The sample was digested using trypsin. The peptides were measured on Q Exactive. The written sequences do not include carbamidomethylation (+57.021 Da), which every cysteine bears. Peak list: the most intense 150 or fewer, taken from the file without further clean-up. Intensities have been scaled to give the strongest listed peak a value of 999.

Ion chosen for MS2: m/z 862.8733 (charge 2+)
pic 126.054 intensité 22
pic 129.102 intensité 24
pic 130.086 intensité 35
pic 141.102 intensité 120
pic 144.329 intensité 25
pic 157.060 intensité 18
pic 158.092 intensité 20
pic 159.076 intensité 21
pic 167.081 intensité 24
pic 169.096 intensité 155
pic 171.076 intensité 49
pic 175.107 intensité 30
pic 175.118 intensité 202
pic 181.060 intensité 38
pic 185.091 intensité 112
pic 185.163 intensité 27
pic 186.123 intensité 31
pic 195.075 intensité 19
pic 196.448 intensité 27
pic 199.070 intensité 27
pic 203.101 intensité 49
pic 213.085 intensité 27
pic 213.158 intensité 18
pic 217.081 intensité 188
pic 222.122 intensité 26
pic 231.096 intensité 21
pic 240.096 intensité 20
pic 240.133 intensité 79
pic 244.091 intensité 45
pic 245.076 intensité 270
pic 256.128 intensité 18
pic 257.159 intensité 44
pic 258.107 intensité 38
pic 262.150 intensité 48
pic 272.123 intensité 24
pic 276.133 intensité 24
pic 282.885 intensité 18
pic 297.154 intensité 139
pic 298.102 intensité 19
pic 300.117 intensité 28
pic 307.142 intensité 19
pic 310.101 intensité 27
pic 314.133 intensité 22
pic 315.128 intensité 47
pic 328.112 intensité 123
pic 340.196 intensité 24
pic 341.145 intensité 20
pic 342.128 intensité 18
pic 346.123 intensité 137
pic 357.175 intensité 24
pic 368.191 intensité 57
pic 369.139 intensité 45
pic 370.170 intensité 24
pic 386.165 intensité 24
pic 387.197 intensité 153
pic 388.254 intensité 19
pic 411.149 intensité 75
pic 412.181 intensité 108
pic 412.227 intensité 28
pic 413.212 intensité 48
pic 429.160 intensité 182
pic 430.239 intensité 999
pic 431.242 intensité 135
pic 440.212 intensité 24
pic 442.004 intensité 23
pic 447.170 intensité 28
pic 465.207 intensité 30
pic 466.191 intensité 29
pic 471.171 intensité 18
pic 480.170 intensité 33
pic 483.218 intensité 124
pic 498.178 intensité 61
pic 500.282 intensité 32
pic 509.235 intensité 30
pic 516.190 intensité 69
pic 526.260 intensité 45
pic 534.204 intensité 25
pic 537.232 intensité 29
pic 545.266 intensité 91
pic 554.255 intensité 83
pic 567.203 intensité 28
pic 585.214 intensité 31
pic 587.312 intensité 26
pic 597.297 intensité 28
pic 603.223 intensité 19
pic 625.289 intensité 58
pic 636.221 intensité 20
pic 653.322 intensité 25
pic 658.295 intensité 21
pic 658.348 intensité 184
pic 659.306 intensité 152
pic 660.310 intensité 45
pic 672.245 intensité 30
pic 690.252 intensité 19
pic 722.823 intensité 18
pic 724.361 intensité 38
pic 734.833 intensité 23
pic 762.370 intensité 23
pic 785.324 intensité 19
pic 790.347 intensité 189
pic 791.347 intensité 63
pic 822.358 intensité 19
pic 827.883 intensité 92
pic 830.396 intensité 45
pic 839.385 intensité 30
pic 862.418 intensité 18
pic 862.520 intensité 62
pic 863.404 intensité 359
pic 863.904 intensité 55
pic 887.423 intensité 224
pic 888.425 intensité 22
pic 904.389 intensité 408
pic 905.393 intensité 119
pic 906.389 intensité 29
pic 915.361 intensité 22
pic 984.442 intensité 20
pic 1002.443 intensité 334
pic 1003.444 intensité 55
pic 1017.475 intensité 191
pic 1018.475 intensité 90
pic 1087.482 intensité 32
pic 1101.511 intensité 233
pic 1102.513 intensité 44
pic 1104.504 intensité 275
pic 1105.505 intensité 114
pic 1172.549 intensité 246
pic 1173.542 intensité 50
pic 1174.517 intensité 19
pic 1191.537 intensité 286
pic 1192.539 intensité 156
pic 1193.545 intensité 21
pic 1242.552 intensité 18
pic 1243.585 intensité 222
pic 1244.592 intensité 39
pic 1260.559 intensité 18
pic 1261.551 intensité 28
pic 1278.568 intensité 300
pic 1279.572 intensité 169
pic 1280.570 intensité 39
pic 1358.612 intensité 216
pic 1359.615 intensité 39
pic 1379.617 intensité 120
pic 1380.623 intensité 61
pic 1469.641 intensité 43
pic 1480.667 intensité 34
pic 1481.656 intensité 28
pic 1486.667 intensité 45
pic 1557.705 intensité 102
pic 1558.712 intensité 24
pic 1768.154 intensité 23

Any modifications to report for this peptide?
No reportable modification.

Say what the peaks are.
y_1 +R (175.118), y_2 +S (262.150), y_4 +PA (430.239), y_5 +D (545.266), y_6 +N (659.306), y_7 +M (790.347), y_8 +N (904.389), y_9 +L (1017.475), y_9^2 (509.235), y_10 +S (1104.504), y_11 +S (1191.537), y_12 +S (1278.568), y_13 +T (1379.617), y_14 +T (1480.667), b_2 +DE (245.076), b_3 +T (346.123), b_4 +T (447.170), b_5 +S (534.204), y_1-NH3 (158.092), y_4-H2O (412.227), y_4-NH3 (413.212), y_10-NH3 (1087.482), y_11-NH3 (1174.517), y_12-H2O (1260.559), y_12-NH3 (1261.551), b_3-H2O (328.112), b_4-H2O (429.160), b_5-H2O (516.190), b_6-H2O (603.223), b_7-H2O (690.252), a_2 (217.081), PA-CO internal (141.102), AS internal (159.076), PA internal (169.096), TT-CO internal (175.107), DP-CO internal (185.091), TT internal (203.101), DP internal (213.085), ET internal (231.096), PAS internal (256.128), y_4 M+1 (431.242), y_6 M+1 (660.310), y_7 M+1 (791.347), y_8 M+1 (905.393), y_8 M+2 (906.389), y_9 M+1 (1018.475), y_10 M+1 (1105.505), y_11 M+1 (1192.539), y_11 M+2 (1193.545), y_12 M+1 (1279.572), y_12 M+2 (1280.570), y_13 M+1 (1380.623)

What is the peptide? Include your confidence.
DETTSSSLNMNDPASR - 0.99

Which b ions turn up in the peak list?
b2, b3, b4 and b5.

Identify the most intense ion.
That's y_4 at m/z 430.239, in other words the last 4 residues (PASR), charge 1+.

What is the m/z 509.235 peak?
m/z: 509.235 | Ion: y_9^2 | Description: the last 9 residues (LNMNDPASR), charge 2+

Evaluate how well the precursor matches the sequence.
Calculation gives m/z 862.8732, hence an error of +0.1 ppm.